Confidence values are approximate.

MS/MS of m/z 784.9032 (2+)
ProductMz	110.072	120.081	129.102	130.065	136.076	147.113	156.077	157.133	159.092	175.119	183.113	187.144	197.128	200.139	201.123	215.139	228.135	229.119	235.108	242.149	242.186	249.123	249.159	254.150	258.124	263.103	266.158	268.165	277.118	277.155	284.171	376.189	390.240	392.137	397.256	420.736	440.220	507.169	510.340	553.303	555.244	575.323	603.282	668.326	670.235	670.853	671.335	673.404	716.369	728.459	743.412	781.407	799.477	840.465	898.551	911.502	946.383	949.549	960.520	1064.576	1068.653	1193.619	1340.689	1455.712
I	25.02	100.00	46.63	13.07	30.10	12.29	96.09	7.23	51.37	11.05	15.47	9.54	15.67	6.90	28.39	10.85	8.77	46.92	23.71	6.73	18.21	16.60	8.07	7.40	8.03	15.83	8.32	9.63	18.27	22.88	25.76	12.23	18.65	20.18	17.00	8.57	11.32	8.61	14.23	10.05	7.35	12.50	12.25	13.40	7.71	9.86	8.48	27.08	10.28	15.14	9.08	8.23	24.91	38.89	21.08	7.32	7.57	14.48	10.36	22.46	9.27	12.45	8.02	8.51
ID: IDFEDYLYLLKH (confidence 99%)
Chemical formula: C76H109N15O21
Theoretical neutral mass: 1567.7922 Da
Precursor error: -0.3 ppm
Share of listed intensity explained: 58%
Cleavages seen: 10 of 11
Precursor neutral mass: 1567.792 Da
Order taken from the database: Y6-L7
Explained peaks: 110.072 is imm(H), 120.081 is imm(F), 136.076 is imm(Y), 156.077 is y(1), 201.123 is a(2), 229.119 is b(2), 235.108 is int(DF-CO), 242.186 is int(LK), 249.123 is int(FE-CO), 249.159 is int(YL-CO), 263.103 is int(DF), 277.118 is int(FE), 277.155 is int(YL), 284.171 is y(2), 376.189 is b(3), 390.240 is int(LYL), 397.256 is y(3), 440.220 is int(YLY), 507.169 is int(DFED), 510.340 is y(4), 553.303 is int(YLYL), 555.244 is int(DYLY), 670.853 is y(10)(2+), 673.404 is y(5), 949.549 is y(7), 1064.576 is y(8), 1193.619 is y(9), 1340.689 is y(10), 1455.712 is y(11)
Probable second peptide in the scan: LTAVNAINLASLAWAPPAPMTVK, 3+, precursor 783.77. Ions: 147.113 is y(1), 215.139 is b(2), 575.323 is y(5), 743.412 is y(7), 840.465 is y(8), 911.502 is y(9)

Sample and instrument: This one is from Maribacter sp. MAR_2009_72. Sample details: strain: MAR_2009_72 (DSM 29384); material: cells; medium: HaHa_100V with 0.3 g/L casamino acids; treatment: galactose; dose: 2 g/L; time: harvest at OD600 0.25. Digestion enzyme: trypsin. The peptide ions were fragmented by HCD; the mass spectrometer was Q Exactive HF.